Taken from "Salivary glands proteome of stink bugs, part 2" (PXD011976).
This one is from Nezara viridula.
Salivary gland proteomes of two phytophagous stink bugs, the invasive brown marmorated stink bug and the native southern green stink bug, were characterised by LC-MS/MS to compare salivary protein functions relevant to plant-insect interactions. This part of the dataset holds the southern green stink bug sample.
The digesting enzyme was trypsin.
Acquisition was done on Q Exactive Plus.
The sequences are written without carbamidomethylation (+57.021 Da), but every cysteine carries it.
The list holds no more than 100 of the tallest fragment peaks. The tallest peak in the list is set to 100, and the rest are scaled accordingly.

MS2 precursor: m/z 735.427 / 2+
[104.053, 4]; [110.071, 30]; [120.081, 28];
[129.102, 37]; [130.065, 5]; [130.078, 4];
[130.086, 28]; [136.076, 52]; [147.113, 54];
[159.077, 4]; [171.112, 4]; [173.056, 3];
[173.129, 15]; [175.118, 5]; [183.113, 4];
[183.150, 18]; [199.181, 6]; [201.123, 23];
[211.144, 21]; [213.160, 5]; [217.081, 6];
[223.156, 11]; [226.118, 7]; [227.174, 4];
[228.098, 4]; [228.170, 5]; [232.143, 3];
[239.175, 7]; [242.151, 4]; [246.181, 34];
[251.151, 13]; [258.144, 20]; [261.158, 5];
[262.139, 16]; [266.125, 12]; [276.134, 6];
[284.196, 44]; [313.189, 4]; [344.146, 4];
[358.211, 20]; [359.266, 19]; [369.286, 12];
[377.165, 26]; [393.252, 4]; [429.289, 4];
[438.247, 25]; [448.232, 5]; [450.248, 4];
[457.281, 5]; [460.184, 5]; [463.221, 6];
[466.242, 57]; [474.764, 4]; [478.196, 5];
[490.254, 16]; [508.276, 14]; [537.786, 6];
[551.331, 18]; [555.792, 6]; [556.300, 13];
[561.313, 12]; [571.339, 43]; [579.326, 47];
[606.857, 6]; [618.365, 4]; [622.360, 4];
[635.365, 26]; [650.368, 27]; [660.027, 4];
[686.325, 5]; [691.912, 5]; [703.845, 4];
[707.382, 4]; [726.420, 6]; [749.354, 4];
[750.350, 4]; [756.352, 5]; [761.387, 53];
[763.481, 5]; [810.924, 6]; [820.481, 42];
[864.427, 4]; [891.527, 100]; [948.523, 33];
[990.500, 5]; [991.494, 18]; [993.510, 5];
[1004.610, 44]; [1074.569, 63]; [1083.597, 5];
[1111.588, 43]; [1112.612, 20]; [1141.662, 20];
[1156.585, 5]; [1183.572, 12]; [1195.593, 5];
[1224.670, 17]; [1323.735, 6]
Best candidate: SLGAHIAGLAGYLVK (99%)
Modified residues: none
Formula: C68H112N18O18
Intensity explained: 61%
Bond coverage: 12 of 14
Protein match: Lipase domain-containing protein (NEZAVI_LOCUS15157, A0A9P0MX30)
Measured neutral mass: 1468.839 Da
Termini: one end was not made by the enzyme
Assigned peaks:
- 891.527: y9
- 466.242: b5
- 147.113: y1
- 136.076: immonium Y
- 579.326: b6
- 1004.610: y10
- 571.339: y11++
- 1111.588: b12
- 129.102: y1-H2O
- 246.181: y2
- 948.523: b11
- 110.071: immonium H
- 130.086: y1-NH3
- 650.368: b7
- 635.365: y13++
- 438.247: a5
- 201.123: b2
- 258.144: b3
- 1141.662: y11
- 359.266: y3
- 551.331: a6
- 1224.670: b13
- 173.129: a2
- 556.300: b12++
- 251.151: int HI
- 266.125: int GAH
- 561.313: b6-H2O
- 223.156: int HI-CO
- 1323.735: b14
- 606.857: y12++
- 726.420: parent-H2O++
- 448.232: b5-H2O
- 763.481: y7
- 1083.597: a12
- 691.912: y14++
- 213.160: int LV
- 228.170: y2-H2O
- 242.151: int LGA
- 707.382: b8
- 171.112: int LG
- 474.764: b11++
- 313.189: int AGLA
- 183.113: b2-H2O